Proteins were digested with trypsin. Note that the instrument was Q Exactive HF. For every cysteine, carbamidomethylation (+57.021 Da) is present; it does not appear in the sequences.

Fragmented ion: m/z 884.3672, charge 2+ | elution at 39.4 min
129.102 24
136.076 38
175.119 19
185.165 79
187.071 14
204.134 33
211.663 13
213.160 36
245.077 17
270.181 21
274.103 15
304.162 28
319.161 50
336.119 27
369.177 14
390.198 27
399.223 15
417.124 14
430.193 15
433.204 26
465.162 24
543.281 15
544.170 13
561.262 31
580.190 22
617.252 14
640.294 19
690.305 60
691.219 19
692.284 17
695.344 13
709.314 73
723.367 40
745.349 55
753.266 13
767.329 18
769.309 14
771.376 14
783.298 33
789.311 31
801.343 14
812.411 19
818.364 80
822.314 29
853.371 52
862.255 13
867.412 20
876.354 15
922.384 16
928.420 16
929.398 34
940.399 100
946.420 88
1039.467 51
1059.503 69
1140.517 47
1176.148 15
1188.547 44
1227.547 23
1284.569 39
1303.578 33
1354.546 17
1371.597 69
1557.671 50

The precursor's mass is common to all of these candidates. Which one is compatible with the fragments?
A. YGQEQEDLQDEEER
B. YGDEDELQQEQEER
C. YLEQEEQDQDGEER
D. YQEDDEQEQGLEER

YGDEDELQQEQEER (B). Series b and y, matched ions: 3 for A, 14 for B, 3 for C and 3 for D.

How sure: 0.99
Peak assignments:
y1: 175.119
y2: 304.162
y3: 433.204
y4: 561.262
y5: 690.305
y6: 818.364
y7: 946.420
y8: 1059.503
y9: 1188.547
y10: 1303.578
b3: 336.119
b4: 465.162
b5: 580.190
b7: 822.314
y6-NH3: 801.343
y7-H2O: 928.420
y7-NH3: 929.398
b6-H2O: 691.219
int GDED: 417.124
imm. Y: 136.076